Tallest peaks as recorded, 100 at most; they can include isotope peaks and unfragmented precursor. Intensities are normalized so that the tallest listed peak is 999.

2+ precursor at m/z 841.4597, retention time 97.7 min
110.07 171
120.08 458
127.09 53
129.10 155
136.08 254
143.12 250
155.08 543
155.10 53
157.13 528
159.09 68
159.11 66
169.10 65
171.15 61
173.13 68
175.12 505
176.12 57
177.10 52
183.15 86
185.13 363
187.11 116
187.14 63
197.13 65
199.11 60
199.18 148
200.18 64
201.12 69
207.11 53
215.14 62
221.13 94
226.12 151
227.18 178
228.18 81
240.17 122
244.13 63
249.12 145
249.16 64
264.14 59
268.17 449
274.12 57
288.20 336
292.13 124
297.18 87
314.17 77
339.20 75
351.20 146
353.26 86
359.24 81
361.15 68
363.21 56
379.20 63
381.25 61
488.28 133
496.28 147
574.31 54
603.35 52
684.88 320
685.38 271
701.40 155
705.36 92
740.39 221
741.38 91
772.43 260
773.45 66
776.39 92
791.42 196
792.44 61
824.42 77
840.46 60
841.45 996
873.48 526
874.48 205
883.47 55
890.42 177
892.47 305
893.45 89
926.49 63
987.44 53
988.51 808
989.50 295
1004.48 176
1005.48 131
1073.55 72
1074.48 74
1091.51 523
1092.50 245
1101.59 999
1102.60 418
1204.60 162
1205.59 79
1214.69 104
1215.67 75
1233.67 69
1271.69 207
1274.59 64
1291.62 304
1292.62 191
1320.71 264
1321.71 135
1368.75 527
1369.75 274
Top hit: ALEPGILDTANVEALR 0.99
Modifications: none
Elemental formula: C73H124N20O25
Calculated mass: 1680.9046 Da
Explained intensity: 53%
Protein: Vasorin (VASN, Q6EMK4)
Protein positions: 183-198
Protein's organism: Homo sapiens
Observed mass: 1680.905 Da
Cleavage: one end was not made by the enzyme
What each peak is:
- y10, 1101.59
- y9, 988.51
- internal-PG, 155.08
- a2, 157.13
- y13, 1368.75
- y8, 873.48
- y1, 175.12
- internal-PGI, 268.17
- y10 M+1, 1102.60
- b2, 185.13
- y2, 288.20
- y13^2, 684.88
- b9-H2O, 892.47
- y9 M+1, 989.50
- y13 M+1, 1369.75
- y13^2 M+1, 685.38
- y7, 772.43
- y14-H2O^2, 740.39
- y12, 1271.69
- y8 M+1, 874.48
- b8-H2O, 791.42
- internal-IL, 227.18
- y6, 701.40
- internal-IL-CO, 199.18
- internal-PGILD, 496.28
- y4, 488.28
- y11, 1214.69
- y3, 359.24
- b3, 314.17
- internal-PGIL, 381.25
- y1 M+1, 176.12
- internal-PG-CO, 127.09

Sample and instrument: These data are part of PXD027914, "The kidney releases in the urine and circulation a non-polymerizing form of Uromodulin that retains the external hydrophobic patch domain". This one is from Homo sapiens. The enzyme used for digestion was trypsin. Fragmentation type: HCD.